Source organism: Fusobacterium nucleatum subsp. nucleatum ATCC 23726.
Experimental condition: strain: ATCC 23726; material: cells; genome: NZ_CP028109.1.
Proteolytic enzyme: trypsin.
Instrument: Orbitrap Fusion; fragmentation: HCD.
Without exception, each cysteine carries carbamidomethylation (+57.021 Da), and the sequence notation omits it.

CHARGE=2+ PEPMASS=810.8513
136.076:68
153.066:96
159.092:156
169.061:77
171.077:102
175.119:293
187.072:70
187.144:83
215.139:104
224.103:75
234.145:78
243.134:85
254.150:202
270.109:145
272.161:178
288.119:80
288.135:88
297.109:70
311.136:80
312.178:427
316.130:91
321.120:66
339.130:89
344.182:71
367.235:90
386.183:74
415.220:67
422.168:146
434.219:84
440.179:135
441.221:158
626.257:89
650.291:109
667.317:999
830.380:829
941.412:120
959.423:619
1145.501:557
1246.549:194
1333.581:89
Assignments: [(136.076, "imm(Y)"), (159.092, "imm(W)"), (169.061, "b2-H2O"), (175.119, "y1"), (187.072, "b2"), (270.109, "b3-H2O"), (288.119, "b3"), (288.135, "internal TW"), (312.178, "y2"), (316.130, "internal WE"), (441.221, "y3"), (650.291, "y5-NH3"), (667.317, "y5"), (830.380, "y6"), (941.412, "y7-H2O"), (959.423, "y7"), (1145.501, "y8"), (1246.549, "y9"), (1333.581, "y10")]
Suggested sequence: EGTSTWEYPEEHR
Confidence: 99%
Modified residues: none | Chemical formula: C70H97N19O26 | Matched intensity: 71% | Cleavages seen: 10 of 12 | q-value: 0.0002 | Organism: Fusobacterium nucleatum | Order not shown by the fragments: E1-G2, P9-E10